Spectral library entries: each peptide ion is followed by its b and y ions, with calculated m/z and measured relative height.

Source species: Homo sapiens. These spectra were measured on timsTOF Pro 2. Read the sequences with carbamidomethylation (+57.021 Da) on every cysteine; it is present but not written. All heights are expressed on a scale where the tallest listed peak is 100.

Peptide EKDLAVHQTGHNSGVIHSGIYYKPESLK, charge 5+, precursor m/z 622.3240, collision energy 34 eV
[279.150, 6] <b5++>
[287.166, 65] <y5++>
[347.229, 35] <y3>
[432.745, 100] <y7++>
[476.271, 74] <y4>
[570.819, 49] <y9++>
[573.324, 70] <y5>
[599.329, 63] <y10++>
[665.829, 52] <b12++>
[701.419, 69] <y6>
[711.375, 51] <y12++>
[843.932, 64] <b16++>
[845.962, 43] <y15++>
[864.483, 50] <y7>
[889.478, 31] <y16++>
[946.499, 24] <y17++>
[955.977, 51] <b18++>
[1022.527, 6] <b9>
[1027.546, 28] <y8>
[1043.539, 34] <y19++>
[1094.063, 36] <y20++>
[1197.651, 46] <y10>
[1284.683, 13] <y11>

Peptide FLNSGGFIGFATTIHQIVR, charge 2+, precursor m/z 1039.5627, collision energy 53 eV
[261.160, 57] <b2>
[375.203, 73] <b3>
[387.271, 61] <y3>
[462.235, 78] <b4>
[515.330, 90] <y4>
[519.256, 100] <b5>
[576.278, 78] <b6>
[652.389, 81] <y5>
[723.346, 73] <b7>
[765.473, 38] <y6>
[836.430, 77] <b8>
[866.521, 71] <y7>
[893.452, 31] <b9>
[967.568, 49] <y8>
[1038.605, 42] <y9>
[1040.520, 86] <b10>
[1185.674, 41] <y10>
[1212.605, 46] <b12>
[1242.695, 88] <y11>
[1355.779, 41] <y12>
[1502.848, 31] <y13>

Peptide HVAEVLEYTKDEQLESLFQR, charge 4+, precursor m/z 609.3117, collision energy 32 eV
[303.178, 36] <y2>
[308.172, 42] <b3>
[390.206, 54] <y6++>
[437.214, 22] <b4>
[446.748, 50] <y7++>
[450.246, 48] <y3>
[536.283, 25] <b5>
[563.330, 31] <y4>
[649.367, 72] <b6>
[650.362, 100] <y5>
[707.846, 32] <b12++>
[747.383, 24] <y12++>
[771.875, 34] <b13++>
[778.409, 42] <b7>
[779.405, 33] <y6>
[828.417, 17] <b14++>
[828.915, 29] <y13++>
[892.489, 19] <y7>
[892.939, 38] <b15++>
[893.436, 38] <y14++>
[941.473, 31] <b8>
[1042.520, 19] <b9>
[1130.560, 3] <b19++>
[1264.617, 19] <y10>

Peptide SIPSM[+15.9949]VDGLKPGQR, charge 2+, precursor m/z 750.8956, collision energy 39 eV
[457.252, 12] <y4>
[870.479, 26] <y8>
[969.548, 100] <y9>
[1044.539, 66] <b10>
[1203.615, 66] <y11>
[1300.668, 60] <y12>